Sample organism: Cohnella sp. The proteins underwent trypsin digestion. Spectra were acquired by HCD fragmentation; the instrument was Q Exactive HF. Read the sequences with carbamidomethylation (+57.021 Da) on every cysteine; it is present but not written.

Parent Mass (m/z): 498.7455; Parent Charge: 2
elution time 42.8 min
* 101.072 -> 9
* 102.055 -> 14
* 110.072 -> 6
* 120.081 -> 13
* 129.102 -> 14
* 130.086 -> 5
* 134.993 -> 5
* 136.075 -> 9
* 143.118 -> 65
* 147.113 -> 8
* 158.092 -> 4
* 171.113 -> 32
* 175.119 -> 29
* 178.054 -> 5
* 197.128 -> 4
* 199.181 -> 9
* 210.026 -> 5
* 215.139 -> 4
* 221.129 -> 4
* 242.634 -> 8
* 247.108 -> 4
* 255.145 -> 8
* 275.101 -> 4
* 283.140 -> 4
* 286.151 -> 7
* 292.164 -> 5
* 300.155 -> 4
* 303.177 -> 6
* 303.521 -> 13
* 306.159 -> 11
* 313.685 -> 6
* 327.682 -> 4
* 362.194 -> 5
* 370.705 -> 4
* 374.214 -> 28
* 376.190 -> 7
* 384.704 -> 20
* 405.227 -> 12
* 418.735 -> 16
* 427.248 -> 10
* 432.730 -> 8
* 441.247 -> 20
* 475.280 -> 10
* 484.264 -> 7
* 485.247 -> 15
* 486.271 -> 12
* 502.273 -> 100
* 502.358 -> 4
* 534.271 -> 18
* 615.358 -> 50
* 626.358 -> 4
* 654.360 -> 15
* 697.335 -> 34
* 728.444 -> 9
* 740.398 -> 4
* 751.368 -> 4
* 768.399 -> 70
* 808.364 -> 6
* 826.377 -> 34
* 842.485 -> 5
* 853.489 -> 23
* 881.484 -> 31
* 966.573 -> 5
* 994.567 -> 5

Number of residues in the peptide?
Length: 8 residues.

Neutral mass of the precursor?
The calculation (m/z − 1.00728) × 2 returns 995.476 Da.

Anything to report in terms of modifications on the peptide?
No, nothing to report.

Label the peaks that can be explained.
175.119: y1 +R
306.159: y2 +M
405.227: y3 +V
534.271: y4 +E
697.335: y5 +Y
826.377: y6 +E
171.113: b2 +GL
300.155: b3 +E
158.092: y1-NH3
808.364: y6-H2O
143.118: a2
102.055: imm. E
136.075: imm. Y

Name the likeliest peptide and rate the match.
1. GLEYEVMR (confidence 99%)